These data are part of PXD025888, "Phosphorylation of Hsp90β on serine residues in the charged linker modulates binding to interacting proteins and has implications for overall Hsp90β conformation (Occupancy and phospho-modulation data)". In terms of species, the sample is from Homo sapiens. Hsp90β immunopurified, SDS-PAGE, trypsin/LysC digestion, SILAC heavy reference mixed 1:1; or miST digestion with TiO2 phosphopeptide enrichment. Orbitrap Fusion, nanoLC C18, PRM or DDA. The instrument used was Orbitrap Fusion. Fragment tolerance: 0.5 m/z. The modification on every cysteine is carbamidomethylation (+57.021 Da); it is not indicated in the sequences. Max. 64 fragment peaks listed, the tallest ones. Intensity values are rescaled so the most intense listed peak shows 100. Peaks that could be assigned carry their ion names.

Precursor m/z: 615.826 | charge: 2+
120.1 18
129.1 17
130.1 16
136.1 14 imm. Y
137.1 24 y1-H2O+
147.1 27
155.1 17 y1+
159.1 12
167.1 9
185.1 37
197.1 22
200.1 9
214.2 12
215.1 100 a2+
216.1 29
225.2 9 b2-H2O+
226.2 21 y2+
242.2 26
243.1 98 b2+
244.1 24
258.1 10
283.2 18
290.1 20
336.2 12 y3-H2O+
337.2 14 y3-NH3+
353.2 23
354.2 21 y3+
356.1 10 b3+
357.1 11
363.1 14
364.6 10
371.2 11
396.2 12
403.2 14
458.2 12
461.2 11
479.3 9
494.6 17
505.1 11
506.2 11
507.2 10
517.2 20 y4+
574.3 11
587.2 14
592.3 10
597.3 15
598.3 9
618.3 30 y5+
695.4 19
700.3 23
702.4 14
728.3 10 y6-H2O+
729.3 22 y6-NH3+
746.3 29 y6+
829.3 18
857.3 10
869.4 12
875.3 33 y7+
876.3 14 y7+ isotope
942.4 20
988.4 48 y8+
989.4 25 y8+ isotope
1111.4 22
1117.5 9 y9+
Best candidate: LELEQTYQAK[Label:13C(6)15N(2)] [very strong]
PTMs: a heavy SILAC label on K10; Theoretical neutral mass: 1229.6383 Da; Share of listed intensity explained: 46%; Backbone bonds with an ion: 9 of 9; From protein: Lamin-B2 (LMNB2, Q03252); Location: 276-285